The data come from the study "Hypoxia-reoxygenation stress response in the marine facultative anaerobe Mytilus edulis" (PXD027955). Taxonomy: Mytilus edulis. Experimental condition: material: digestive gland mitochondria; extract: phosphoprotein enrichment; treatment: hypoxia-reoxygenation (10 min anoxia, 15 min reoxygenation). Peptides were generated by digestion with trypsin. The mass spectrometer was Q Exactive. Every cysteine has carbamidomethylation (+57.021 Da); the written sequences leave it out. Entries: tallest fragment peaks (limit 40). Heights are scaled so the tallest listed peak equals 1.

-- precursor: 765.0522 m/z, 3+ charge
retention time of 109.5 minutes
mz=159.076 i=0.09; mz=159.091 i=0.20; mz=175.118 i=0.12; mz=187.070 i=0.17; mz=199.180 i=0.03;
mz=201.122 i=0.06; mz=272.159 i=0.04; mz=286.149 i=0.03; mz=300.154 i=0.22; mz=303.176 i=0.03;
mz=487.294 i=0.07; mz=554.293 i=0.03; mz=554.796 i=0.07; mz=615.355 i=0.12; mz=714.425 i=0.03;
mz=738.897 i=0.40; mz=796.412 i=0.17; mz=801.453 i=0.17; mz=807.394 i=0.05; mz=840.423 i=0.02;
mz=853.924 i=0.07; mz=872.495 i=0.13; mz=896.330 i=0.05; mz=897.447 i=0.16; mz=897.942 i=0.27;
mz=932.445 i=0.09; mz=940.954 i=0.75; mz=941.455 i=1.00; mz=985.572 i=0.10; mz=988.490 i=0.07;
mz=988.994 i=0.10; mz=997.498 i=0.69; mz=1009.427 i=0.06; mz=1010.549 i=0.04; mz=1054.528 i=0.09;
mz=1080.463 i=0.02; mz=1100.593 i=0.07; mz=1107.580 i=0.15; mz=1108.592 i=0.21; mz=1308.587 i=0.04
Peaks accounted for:
* 159.076 = a2
* 175.118 = y1
* 187.070 = b2
* 201.122 = internal LS
* 272.159 = a3
* 286.149 = y2-NH3
* 300.154 = b3
* 303.176 = y2
* 487.294 = y4
* 615.355 = y5
* 714.425 = y6
* 738.897 = y13^2
* 796.412 = y14^2
* 801.453 = y7
* 853.924 = y15^2
* 872.495 = y8
* 897.447 = y16^2
* 897.942 = y16^2 iso1
* 932.445 = y17-NH3^2
* 940.954 = y17^2
* 941.455 = y17^2 iso1
* 985.572 = y9
* 988.490 = y18-H2O^2
* 988.994 = y18-NH3^2
* 997.498 = y18^2
* 1100.593 = y10
ID: DAILSSDDYGRDLASVQALQR
Reliability: 0.99
Modifications: none
Elemental formula: C96H157N29O36
Calculated mass: 2292.1346 Da
Mass error: +0.1 ppm
Intensity explained: 83%
Bonds covered: 16 of 20
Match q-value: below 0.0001
From protein: SPTA (MEDL_68691, A0A8S3VPY6)
Residues: 309-329
Taxon: Mytilus edulis
Measured neutral mass: 2292.135 Da
Order not fixed by the main ion series: D1-A2, Y9-R11, A18-L19